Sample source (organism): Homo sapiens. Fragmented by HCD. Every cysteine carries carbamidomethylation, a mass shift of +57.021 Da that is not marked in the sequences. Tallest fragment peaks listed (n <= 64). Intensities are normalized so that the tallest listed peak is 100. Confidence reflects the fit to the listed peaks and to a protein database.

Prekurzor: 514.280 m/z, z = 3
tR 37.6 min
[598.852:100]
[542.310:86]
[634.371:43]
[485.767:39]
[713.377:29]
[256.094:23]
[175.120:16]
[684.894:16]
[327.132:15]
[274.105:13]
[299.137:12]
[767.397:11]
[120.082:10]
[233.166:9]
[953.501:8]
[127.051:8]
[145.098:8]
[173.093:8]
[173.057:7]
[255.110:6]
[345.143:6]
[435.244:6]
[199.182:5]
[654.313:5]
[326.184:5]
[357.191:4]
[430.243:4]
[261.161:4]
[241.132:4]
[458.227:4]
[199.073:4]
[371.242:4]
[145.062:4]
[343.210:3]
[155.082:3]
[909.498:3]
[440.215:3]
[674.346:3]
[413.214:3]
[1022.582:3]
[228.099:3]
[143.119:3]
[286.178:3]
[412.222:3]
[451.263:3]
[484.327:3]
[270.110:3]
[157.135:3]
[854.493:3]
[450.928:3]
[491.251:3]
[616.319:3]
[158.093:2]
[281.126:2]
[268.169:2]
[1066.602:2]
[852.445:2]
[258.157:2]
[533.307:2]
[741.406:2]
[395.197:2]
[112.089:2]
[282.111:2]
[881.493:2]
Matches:
#1 GDTALITRPWSPAR, probability 90%
PTMs: none
Theoretical neutral mass: 1539.8158 Da
Explained intensity: 79%
Source protein: Putative hydrolase DDAH2 (DDAH2, O95865)
Protein positions: 83-96
Protein's organism: Homo sapiens
Measured neutral mass: 1539.818 Da
Residues the ladder does not order: G1-D2, P12-A13
Fragment ions: 112.089 R-NH3 immonium | 145.062 a2 | 145.098 int. TA-CO | 155.082 int. TA-H2O | 158.093 y1-NH3 | 173.057 b2 | 173.093 int. TA | 175.120 y1 | 256.094 b3-H2O | 258.157 int. TR | 268.169 int. TAL-H2O | 274.105 b3 | 286.178 int. TAL | 326.184 y3-NH3 | 327.132 b4-H2O | 343.210 y3 | 345.143 b4 | 357.191 y6²⁺ | 371.242 int. ITR | 413.214 y4-NH3 | 430.243 y4 | 435.244 y7²⁺ | 440.215 b5-H2O | 458.227 b5 | 484.327 int. LITR | 485.767 y8²⁺ | 533.307 y9-H2O²⁺ | 542.310 y9²⁺ | 598.852 y10²⁺ | 616.319 y5 | 634.371 y11²⁺ | 684.894 y12²⁺ | 713.377 y6 | 852.445 y7-NH3 | 953.501 y8-NH3